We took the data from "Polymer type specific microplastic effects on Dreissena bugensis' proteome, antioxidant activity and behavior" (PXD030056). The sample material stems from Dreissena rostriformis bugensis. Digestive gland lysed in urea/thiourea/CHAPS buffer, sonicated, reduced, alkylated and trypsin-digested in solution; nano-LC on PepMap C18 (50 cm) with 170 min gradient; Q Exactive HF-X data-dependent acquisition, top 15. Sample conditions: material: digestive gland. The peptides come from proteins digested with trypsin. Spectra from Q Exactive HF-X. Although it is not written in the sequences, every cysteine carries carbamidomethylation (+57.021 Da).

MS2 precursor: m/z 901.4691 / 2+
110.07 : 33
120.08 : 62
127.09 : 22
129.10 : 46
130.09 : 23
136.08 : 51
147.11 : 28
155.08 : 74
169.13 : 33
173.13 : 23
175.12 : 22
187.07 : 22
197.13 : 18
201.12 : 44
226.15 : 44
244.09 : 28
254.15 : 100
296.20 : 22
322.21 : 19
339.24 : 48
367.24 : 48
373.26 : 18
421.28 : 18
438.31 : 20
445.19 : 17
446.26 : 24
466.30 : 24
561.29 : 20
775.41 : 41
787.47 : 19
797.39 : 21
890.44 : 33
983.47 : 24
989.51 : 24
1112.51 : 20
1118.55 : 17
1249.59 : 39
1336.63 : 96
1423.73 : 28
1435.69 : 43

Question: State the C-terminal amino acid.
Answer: Lysine, symbol K.

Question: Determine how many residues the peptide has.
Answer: It has 17 residues.

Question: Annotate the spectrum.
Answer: y1 147.11 | y4 446.26 | y5 561.29 | y7 775.41 | y8 890.44 | y9 989.51 | y10 1118.55 | y11 1249.59 | y12 1336.63 | y13 1435.69 | b2 155.08 | b3 254.15 | b4 367.24 | b5 466.30 | y1-H2O 129.10 | y1-NH3 130.09 | a2 127.09 | a3 226.15 | a4 339.24 | a5 438.31 | internal-PV-CO 169.13 | internal-DA 187.07 | internal-PV 197.13

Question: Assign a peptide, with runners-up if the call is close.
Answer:
1. GPVLVSMEVDTLDDAIK, 99%

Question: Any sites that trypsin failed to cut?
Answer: It has none.

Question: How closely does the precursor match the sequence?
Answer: Calc. m/z 901.4662, error +3.2 ppm.